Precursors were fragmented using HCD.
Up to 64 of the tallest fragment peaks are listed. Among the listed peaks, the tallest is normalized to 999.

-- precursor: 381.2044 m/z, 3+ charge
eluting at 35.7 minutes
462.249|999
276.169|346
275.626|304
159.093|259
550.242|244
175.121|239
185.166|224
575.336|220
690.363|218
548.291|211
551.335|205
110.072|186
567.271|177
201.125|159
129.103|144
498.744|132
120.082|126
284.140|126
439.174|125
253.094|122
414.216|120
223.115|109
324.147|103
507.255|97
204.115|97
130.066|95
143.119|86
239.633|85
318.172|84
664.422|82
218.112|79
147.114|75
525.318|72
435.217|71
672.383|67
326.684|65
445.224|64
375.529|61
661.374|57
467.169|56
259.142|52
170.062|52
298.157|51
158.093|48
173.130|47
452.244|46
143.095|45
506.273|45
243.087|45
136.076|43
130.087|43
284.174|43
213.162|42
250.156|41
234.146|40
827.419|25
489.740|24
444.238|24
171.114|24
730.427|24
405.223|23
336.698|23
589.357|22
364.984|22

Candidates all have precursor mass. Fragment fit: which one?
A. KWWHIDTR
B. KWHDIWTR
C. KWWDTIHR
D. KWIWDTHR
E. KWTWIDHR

Candidate B. Matched b and y ions: 6 for A, 12 for B, 5 for C, 5 for D and 5 for E.

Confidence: very strong, 99%
Peaks accounted for: {"imm. H": 110.072, "b2 2+": 158.093, "imm. W": 159.093, "y1": 175.121, "b3-NH3 2+": 218.112, "y3-NH3 2+": 223.115, "internal-HD": 253.094, "y2-NH3": 259.142, "b4-NH3 2+": 275.626, "y2": 276.169, "b4 2+": 284.140, "b2-NH3": 298.157, "internal-WH": 324.147, "p-NH3 3+": 375.529, "y6 2+": 414.216, "b3-NH3": 435.217, "internal-WHD": 439.174, "y3-H2O": 444.238, "y3-NH3": 445.224, "b3": 452.244, "y3": 462.249, "y7-NH3 2+": 498.744, "y7 2+": 507.255, "b4-NH3": 550.242, "b4": 567.271, "y4": 575.336, "y5": 690.363, "y6": 827.419}